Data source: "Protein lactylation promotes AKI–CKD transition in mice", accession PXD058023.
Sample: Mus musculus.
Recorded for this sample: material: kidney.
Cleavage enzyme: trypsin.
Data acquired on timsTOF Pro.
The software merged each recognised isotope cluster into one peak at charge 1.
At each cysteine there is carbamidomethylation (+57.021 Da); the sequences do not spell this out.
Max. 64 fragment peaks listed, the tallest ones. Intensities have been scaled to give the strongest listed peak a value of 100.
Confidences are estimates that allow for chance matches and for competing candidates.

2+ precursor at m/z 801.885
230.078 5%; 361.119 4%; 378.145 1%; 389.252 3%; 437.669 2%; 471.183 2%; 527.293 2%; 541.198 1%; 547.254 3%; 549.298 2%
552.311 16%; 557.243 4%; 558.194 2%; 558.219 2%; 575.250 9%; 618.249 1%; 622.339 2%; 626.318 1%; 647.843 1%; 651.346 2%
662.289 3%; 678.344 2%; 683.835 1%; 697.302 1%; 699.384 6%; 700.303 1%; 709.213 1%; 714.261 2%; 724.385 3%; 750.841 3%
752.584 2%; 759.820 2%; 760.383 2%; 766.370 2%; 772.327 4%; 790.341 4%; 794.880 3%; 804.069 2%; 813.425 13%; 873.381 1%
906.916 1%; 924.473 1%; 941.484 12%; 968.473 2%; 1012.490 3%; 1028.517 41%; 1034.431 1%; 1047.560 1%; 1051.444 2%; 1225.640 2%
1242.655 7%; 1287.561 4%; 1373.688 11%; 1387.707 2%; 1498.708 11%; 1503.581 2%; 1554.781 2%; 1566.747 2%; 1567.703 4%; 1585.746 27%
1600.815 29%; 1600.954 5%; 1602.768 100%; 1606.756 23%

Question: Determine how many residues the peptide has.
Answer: The peptide is 12 residues long.

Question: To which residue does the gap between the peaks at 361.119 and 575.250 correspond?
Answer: It works out to 214.131, which fits lysine (K) with hydroxyisobutyrylation (residue mass 214.132).

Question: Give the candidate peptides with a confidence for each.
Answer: DNMK[+86.0368]SQNFYTLR
Confidence: good
Other contenders: n/a

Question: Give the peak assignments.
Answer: 230.08 (b2) | 361.12 (b3) | 389.25 (y3) | 547.25 (a4) | 552.31 (y4) | 557.24 (b4-H2O) | 558.22 (b4-NH3) | 575.25 (b4) | 662.29 (b5) | 678.34 (y10-H2O(2+)) | 699.38 (y5) | 772.33 (b6-H2O) | 790.34 (b6) | 813.43 (y6) | 941.48 (y7) | 1028.52 (y8) | 1034.43 (b8-NH3) | 1051.44 (b8) | 1242.66 (y9) | 1373.69 (y10) | 1602.77 (p)

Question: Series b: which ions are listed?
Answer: b2, b3, b4, b5, b6 and b8.

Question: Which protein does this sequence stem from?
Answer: Immunity-related GTPase family M protein 1 (Irgm1, Q60766), residues 334 to 345 (other genes whose proteins hold it: 1).

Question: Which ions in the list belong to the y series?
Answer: y3, y4, y5, y6, y7, y8, y9 and y10.

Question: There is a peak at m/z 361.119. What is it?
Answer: The annotation at m/z 361.119 is b3, which stands for the first 3 residues (DNM), charge 1+.